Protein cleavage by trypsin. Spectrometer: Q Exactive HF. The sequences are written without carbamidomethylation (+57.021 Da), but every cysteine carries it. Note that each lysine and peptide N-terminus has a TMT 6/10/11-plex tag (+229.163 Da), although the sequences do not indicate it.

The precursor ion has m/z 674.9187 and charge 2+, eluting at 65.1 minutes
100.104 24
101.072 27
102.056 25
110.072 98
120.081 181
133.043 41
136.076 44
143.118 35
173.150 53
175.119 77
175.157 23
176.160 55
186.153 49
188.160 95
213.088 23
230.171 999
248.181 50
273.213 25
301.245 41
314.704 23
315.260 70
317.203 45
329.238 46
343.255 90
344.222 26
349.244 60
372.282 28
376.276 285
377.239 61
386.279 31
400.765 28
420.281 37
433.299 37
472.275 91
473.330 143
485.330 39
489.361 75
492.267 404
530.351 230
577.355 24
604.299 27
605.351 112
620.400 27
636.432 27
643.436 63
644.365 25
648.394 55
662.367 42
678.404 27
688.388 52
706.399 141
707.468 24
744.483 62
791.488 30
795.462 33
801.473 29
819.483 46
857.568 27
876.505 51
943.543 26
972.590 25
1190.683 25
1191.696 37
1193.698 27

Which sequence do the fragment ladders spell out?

The 2+ precursor ion, m/z 674.9187, has neutral mass 1347.823 Da.

y series from the C-terminal end, starting value H2O + H+ (19.018):
y1 376.276: +357.258 = K(+229.16)
y2 473.330: +97.054 = P
y3 530.351: +57.021 = G
y4 643.436: +113.085 = L/I
y5 744.483: +101.047 = T
y6 857.568: +113.085 = L/I
y7 972.590: +115.022 = D
Taking the last y ion from MH+ leaves 376.24 = F with the terminal +229.16

For the b series, read from the N-terminus and start from a proton (1.007):
b1 377.239: +376.232 = F with the terminal +229.16
b2 492.267: +115.028 = D
b3 605.351: +113.084 = L/I
b4 706.399: +101.048 = T
b5 819.483: +113.084 = L/I
b6 876.505: +57.022 = G
MH+ - H2O - last b ion: 454.31 = a gap that could be K(+229.16) + P

The peptide FDITIGPK is the match, with a theoretical mass of 1347.817 Da. The masses do not tell L from I, so that choice is not read from the ladders.

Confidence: 0.99
What each peak is: 120.08 imm F | 230.17 intact tag | 349.24 a1 | 376.28 y1 | 377.24 b1 | 420.28 y6-H2O++ | 473.33 y2 | 492.27 b2 | 530.35 y3 | 577.36 a3 | 605.35 b3 | 643.44 y4 | 678.40 a4 | 688.39 b4-H2O | 706.40 b4 | 744.48 y5 | 791.49 a5 | 801.47 b5-H2O | 819.48 b5 | 857.57 y6 | 876.51 b6 | 972.59 y7